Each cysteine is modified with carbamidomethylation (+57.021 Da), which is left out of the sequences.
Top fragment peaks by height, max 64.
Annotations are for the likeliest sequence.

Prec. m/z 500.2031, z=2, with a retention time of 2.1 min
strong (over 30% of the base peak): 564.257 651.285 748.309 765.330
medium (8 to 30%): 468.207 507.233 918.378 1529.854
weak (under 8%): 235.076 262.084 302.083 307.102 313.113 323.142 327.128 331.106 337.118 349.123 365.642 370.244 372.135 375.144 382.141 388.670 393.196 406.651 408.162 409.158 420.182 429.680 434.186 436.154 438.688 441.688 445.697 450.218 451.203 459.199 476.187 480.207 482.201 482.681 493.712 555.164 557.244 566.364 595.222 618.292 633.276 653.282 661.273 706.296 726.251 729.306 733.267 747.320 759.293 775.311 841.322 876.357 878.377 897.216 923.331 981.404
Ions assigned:
| m/z | ion |
|---|---|
| 393.196 | y3 +SMR |
| 450.218 | y4 +G |
| 507.233 | y5 +G |
| 564.257 | y6 +G |
| 651.285 | y7 +S |
| 765.330 | y8 +N |
| 235.076 | b2 +SM(+15.99) |
| 349.123 | b3 +N |
| 436.154 | b4 +S |
| 633.276 | y7-H2O |
| 747.320 | y8-H2O |
| 748.309 | y8-NH3 |
| 331.106 | b3-H2O |
| 468.207 | precursor-CH4SO++ |
What it could be: {"SM(+15.99)NSGGGSMR": 0.99}
Precursor error: +0.7 ppm; Intensity explained: 60%; Cleavages seen: 6 of 9; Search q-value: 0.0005; Precursor neutral mass: 998.392 Da; Residues whose order the peaks leave open: S1-M2, S8-R10

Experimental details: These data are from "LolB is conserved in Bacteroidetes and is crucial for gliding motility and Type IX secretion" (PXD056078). Taxon: Flavobacterium johnsoniae. Cleavage enzyme: trypsin. Measured on timsTOF Pro.